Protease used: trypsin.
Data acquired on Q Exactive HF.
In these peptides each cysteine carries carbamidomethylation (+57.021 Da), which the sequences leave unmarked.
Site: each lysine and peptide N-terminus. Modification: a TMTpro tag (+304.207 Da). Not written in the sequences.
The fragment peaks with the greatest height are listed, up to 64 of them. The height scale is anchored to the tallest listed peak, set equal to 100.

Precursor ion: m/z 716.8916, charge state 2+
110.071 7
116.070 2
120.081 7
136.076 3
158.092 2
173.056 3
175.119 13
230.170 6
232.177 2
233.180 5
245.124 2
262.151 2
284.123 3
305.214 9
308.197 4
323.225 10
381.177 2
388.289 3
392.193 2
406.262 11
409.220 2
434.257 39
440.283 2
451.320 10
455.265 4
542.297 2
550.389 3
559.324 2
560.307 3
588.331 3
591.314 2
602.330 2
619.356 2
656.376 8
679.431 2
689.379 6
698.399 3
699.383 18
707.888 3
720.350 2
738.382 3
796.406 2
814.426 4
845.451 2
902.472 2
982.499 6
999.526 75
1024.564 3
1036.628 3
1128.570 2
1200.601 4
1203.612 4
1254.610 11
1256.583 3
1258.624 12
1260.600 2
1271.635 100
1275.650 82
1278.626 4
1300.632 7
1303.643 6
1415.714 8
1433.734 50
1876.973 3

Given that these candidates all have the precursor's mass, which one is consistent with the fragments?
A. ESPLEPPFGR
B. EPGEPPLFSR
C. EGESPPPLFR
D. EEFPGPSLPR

Answer: B (EPGEPPLFSR).

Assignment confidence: high
Matched peaks: [(120.08, "imm. F"), (158.09, "y1-17"), (175.12, "y1"), (245.12, "y2-17"), (262.15, "y2"), (284.12, "int PGE"), (305.21, "tag ion"), (308.20, "int PPL"), (381.18, "int PGEP"), (392.19, "y3-17"), (406.26, "a1"), (409.22, "y3"), (434.26, "b1"), (455.27, "int PPLF"), (542.30, "int PPLFS"), (588.33, "b3"), (591.31, "int PGEPPL"), (602.33, "y5-17"), (619.36, "y5"), (698.40, "y6-18"), (699.38, "y6-17"), (707.89, "precursor-18^2+"), (814.43, "b5"), (845.45, "y7"), (902.47, "y8"), (982.50, "y9-17"), (999.53, "y9"), (1024.56, "b7")]